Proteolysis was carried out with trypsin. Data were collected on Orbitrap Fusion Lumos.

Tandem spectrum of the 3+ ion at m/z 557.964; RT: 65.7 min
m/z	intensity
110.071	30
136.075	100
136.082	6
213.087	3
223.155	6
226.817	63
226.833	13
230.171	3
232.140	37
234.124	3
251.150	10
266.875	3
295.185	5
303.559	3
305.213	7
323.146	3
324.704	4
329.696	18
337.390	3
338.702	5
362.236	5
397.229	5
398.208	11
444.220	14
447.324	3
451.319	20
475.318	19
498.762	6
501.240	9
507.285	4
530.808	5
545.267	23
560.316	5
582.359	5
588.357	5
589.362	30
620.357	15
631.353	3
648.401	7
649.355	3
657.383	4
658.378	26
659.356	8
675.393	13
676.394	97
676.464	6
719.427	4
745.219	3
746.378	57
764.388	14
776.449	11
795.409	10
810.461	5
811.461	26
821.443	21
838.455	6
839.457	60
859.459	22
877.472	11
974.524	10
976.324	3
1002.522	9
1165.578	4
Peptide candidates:
1. [TMTpro]-W[Oxidation]AADIHITPDGR - 90%
Modified residues: a TMTpro tag on the N-terminus and oxidation on W1
Chemical formula: C68[13C]7H115N19[15N]2O22
Cleavages seen: 6 of 11
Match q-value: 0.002
Annotation: imm. H 110.07 | y2 232.14 | cleaved tag 305.21 | y7++ 398.21 | y4 444.22 | b6-H2O++ 498.76 | b1 507.29 | y5 545.27 | b2-H2O 560.32 | b3-H2O 631.35 | b4-H2O 746.38 | b4 764.39 | y7 795.41 | b5-H2O 859.46 | b5 877.47